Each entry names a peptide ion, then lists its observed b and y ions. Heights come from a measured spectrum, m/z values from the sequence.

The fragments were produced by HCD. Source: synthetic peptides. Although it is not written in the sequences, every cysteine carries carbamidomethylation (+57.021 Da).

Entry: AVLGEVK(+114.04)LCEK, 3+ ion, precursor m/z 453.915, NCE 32
147.113 180 y1
171.113 979 b2
276.155 150 y2
284.197 40 b3
341.218 20 b4
396.208 80 y5^2
436.186 619 y3
445.742 260 y6^2
470.261 30 b5
510.263 200 y7^2
538.774 260 y8^2
549.270 999 y4
595.316 160 y9^2
791.408 929 y5
890.476 480 y6
1019.519 200 y7
1076.541 599 y8

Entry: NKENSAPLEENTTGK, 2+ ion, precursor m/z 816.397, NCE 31
147.113 20 y1
204.134 60 y2
305.182 80 y3
372.188 170 b3
406.230 50 y4
486.231 90 b4
494.751 10 y9^2
520.273 90 y5
573.263 70 b5
644.300 300 b6
649.315 110 y6
741.353 10 b7
759.376 180 y14^2
778.358 100 y7
854.437 30 b8
891.442 50 y8
983.479 30 b9
988.495 999 y9
1059.532 200 y10
1112.522 20 b10
1146.564 170 y11
1226.565 20 b11
1260.607 300 y12
1327.612 10 b12
1389.649 60 y13

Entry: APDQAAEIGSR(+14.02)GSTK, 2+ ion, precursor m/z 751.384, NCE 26
284.124 100 b3
392.214 100 y4
412.183 270 b4
483.220 370 b5
554.257 300 b6
609.826 899 y12^2
649.363 150 y6
667.339 999 y13^2
678.331 110 b14^2
683.299 370 b7
706.384 669 y7
715.865 649 y14^2
796.384 310 b8
819.468 589 y8
948.511 500 y9
1019.548 579 y10
1090.585 440 y11
1333.671 130 y13
1355.655 90 b14

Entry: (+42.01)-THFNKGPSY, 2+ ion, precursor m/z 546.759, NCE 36
182.081 150 y1
269.113 190 y2
281.124 999 b2
333.166 20 y6^2
364.180 20 b6^2
366.166 410 y3
412.706 80 b7^2
423.187 260 y4
428.193 260 b3
456.222 40 b8^2
475.230 689 y8^2
542.236 210 b4
551.282 340 y5
665.325 280 y6
670.331 60 b5
727.352 120 b6
812.394 340 y7
949.453 30 y8

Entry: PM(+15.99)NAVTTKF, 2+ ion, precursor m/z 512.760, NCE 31
166.086 210 y1
245.095 659 b2
294.181 999 y2
359.138 310 b3
395.229 140 y3
430.175 819 b4
464.234 30 y8^2
496.277 290 y4
529.244 539 b5
595.345 100 y5
630.292 150 b6
666.382 90 y6
731.339 110 b7
780.425 320 y7
859.434 50 b8
927.460 180 y8

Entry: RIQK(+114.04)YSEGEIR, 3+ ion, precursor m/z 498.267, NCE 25
175.119 40 y1
270.192 50 b2
288.203 110 y2
320.698 90 b4^2
345.674 40 y6^2
398.251 300 b3
402.230 90 b5^2
417.246 50 y3
427.206 20 y7^2
445.746 90 b6^2
474.267 420 y4
510.267 80 b7^2
538.778 10 b8^2
548.275 90 y8^2
603.310 430 y5
640.389 110 b4
690.342 999 y6
803.452 60 b5
853.405 190 y7
890.484 20 b6

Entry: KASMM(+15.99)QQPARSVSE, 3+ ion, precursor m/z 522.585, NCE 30
148.060 190 y1
200.139 40 b2
235.092 210 y2
283.127 100 b5^2
287.171 20 b3
347.157 280 b6^2
373.196 170 y7^2
411.186 100 b7^2
418.212 100 b4
501.254 70 y9^2
565.247 160 b5
573.281 20 b10^2
577.294 30 y5
616.797 50 b11^2
648.331 50 y6
666.332 150 b12^2
693.306 140 b6
709.848 110 b13^2
745.384 999 y7
821.364 50 b7
873.442 30 y8

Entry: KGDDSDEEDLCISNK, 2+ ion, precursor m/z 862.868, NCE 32
147.113 243 y1
186.124 81 b2
261.156 405 y2
301.151 270 b3
348.188 999 y3
416.178 378 b4
461.272 297 y4
496.178 108 b9^2
503.210 81 b5
618.237 297 b6
621.302 405 y5
732.793 54 b13^2
734.387 405 y6
747.279 162 b7
849.413 108 y7
876.322 189 b8
978.456 108 y8
991.349 621 b9
1104.433 540 b10
1107.499 216 y9
1222.526 108 y10
1264.463 540 b11
1309.558 216 y11
1377.547 297 b12
1424.585 81 y12
1464.579 108 b13
1539.612 81 y13
1578.622 81 b14
1596.633 297 y14